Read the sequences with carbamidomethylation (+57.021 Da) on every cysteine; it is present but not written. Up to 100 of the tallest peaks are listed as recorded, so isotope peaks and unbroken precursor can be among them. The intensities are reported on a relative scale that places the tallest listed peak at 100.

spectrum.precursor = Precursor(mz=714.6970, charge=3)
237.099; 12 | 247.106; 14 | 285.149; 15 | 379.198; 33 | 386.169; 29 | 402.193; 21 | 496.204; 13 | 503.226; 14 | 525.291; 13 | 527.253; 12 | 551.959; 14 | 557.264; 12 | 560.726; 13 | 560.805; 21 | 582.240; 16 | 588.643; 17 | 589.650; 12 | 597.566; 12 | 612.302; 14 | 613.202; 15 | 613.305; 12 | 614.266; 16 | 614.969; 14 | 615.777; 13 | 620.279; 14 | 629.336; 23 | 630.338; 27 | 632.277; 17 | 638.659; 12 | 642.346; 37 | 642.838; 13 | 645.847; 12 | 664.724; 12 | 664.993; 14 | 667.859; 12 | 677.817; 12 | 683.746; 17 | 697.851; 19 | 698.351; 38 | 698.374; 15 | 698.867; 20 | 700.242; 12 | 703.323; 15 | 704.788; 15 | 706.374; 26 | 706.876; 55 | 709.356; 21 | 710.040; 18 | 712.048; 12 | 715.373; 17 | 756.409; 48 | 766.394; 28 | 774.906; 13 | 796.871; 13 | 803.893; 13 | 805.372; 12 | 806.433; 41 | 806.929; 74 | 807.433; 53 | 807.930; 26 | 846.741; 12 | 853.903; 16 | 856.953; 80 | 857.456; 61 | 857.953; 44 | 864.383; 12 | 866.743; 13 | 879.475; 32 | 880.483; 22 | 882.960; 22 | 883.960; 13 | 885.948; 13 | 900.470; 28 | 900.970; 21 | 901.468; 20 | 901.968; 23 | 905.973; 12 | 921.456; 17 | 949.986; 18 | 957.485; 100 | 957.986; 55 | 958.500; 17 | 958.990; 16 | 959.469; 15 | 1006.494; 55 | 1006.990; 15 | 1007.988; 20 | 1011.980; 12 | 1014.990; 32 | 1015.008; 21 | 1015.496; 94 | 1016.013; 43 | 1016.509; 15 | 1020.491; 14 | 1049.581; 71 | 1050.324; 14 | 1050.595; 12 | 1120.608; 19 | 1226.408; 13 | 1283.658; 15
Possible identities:
- LDNSTTVQYAGLLHHLTMK, almost certain
PTMs: none
Elemental formula: C94H152N26O29S
Calculated mass: 2141.0939 Da
Matched intensity: 49%
Cleavages seen: 14 of 18
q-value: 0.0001
Measured neutral mass: 2141.069 Da
Peptide ends: one end was not made by the enzyme
Peak annotations: 379.198 (y3+), 525.291 (y9++), 560.805 (y10++), 612.302 (y5-NH3+), 613.305 (y5-NH3+ isotope), 614.266 (b6-H2O+), 629.336 (y5+), 632.277 (b6+), 638.659 (y17+++), 642.346 (y11++), 697.851 (y12-NH3++), 706.374 (y12++), 766.394 (y6+), 806.433 (y14++), 806.929 (y14++ isotope), 807.433 (y14++ 2nd isotope), 807.930 (y14++ 3rd isotope), 856.953 (y15++), 857.456 (y15++ isotope), 857.953 (y15++ 2nd isotope), 879.475 (y7+), 880.483 (y7+ isotope), 900.470 (y16++), 900.970 (y16++ isotope), 901.468 (y16++ 2nd isotope), 901.968 (y16++ 3rd isotope), 957.485 (y17++), 957.986 (y17++ isotope), 1006.494 (y18-NH3++), 1006.990 (y18-NH3++ isotope), 1015.008 (y18++), 1049.581 (y9+), 1120.608 (y10+), 1283.658 (y11+)

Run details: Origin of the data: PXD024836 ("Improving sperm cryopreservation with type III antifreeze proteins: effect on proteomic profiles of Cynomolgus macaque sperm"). The sample: organism: Macaca fascicularis; material: sperm. Proteins were digested with trypsin. The spectra were recorded on timsTOF Pro.